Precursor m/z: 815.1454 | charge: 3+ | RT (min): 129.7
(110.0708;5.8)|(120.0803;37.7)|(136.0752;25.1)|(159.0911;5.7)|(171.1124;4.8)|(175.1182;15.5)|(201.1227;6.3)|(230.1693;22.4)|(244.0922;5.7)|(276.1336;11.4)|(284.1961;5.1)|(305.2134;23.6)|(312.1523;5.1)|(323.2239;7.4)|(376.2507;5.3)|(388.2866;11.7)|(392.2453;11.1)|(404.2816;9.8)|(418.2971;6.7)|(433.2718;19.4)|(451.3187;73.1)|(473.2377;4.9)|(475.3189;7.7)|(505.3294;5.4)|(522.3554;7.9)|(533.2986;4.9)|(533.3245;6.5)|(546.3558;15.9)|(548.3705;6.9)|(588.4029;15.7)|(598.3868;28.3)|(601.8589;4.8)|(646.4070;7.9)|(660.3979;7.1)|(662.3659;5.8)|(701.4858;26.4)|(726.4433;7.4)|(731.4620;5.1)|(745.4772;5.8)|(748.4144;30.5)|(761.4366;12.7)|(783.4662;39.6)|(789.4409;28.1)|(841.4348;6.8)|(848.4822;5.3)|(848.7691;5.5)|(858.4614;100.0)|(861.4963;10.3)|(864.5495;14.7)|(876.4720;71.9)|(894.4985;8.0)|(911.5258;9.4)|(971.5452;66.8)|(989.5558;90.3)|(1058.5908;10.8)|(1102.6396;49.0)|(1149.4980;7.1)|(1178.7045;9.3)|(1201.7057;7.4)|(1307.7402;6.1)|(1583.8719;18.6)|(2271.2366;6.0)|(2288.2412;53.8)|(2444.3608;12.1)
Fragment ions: {"120.0803": "imm F", "171.1124": "internal VA", "201.1227": "internal SI", "244.0922": "internal NE", "276.1336": "internal FQ", "284.1961": "internal IVA", "305.2134": "intact tag", "433.2718": "b1", "451.3187": "y1", "546.3558": "b2", "598.3868": "y2", "660.3979": "b3", "726.4433": "y3", "783.4662": "y4", "789.4409": "b4", "848.4822": "a5", "858.4614": "b5-H2O", "876.4720": "b5", "894.4985": "y5-NH3", "911.5258": "y5", "971.5452": "b6-H2O", "989.5558": "b6", "1058.5908": "y6", "1102.6396": "b7", "1201.7057": "b8"}
Call: [TMTpro]-QLNESIIVALFQGQFK[TMTpro]
ID confidence: confident
Competing matches: none
Elemental formula: C101[13C]14H185N23[15N]4O30 | Monoisotopic mass: 2442.4132 Da | Error: +0.5 ppm | Explained intensity: 62% | Backbone bonds with an ion: 14 of 15 | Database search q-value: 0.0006 | Protein's organism: Mus musculus | Precursor neutral mass: 2442.414 Da

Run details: The material is from Mus musculus. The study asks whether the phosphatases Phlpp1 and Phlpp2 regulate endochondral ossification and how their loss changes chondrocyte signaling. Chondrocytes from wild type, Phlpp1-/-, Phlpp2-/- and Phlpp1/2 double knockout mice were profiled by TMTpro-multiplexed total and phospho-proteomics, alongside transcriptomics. Sample details: material: chondrocytes; extract: total protein (unenriched); fraction: 12. Enzymatic digestion was performed using trypsin. Spectrometer: Orbitrap Fusion Lumos.